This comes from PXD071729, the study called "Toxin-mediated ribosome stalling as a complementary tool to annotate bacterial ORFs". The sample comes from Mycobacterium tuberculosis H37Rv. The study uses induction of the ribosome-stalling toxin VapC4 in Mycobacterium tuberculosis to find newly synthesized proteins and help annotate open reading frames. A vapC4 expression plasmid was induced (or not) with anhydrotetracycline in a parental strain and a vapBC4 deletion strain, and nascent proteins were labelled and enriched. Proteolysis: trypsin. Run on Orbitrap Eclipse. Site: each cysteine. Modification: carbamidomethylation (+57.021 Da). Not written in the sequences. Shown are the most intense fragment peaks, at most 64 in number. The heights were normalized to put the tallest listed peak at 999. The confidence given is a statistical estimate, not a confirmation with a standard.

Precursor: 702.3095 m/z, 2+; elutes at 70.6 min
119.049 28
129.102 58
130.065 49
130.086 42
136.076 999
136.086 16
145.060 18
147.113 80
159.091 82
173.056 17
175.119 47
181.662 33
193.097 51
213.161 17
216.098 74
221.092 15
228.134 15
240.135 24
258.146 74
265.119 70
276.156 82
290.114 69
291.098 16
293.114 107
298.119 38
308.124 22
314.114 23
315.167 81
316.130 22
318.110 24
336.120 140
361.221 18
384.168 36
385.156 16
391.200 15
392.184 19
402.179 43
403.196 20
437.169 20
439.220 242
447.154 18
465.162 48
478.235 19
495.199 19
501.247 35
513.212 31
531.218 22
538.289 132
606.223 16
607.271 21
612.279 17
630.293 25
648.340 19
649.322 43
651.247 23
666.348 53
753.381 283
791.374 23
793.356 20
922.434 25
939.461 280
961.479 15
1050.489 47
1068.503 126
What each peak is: 147.113 -> y1 | 276.156 -> y2 | 439.220 -> y3 | 538.289 -> y4 | 666.348 -> y5 | 753.381 -> y6 | 939.461 -> y7 | 1068.503 -> y8 | 173.056 -> b2 | 336.120 -> b3 | 465.162 -> b4 | 651.247 -> b5 | 129.102 -> y1-H2O | 130.086 -> y1-NH3 | 258.146 -> y2-H2O | 648.340 -> y5-H2O | 649.322 -> y5-NH3 | 922.434 -> y7-NH3 | 1050.489 -> y8-H2O | 318.110 -> b3-H2O | 447.154 -> b4-H2O | 145.060 -> a2 | 308.124 -> a3 | 437.169 -> a4 | 193.097 -> int GY-CO | 216.098 -> int SQ | 221.092 -> int GY | 228.134 -> int QV | 265.119 -> int YE-CO | 293.114 -> int YE | 298.119 -> int EW-H2O | 315.167 -> int SQV | 316.130 -> int EW | 384.168 -> int WSQ-H2O | 391.200 -> int QVY | 392.184 -> int VYE | 402.179 -> int WSQ | 501.247 -> int WSQV | 531.218 -> int EWSQ | 136.076 -> imm. Y | 159.091 -> imm. W
Proposed peptides:
* DGYEWSQVYEK (very strong)
PTMs: none | Explained intensity: 86% | Bonds covered: 9 of 10 | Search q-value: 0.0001 | From protein: DNA gyrase subunit B (gyrB, P9WG45) | Species: Mycobacterium tuberculosis | Precursor neutral mass: 1402.604 Da | Stretches of unproven order: D1-G2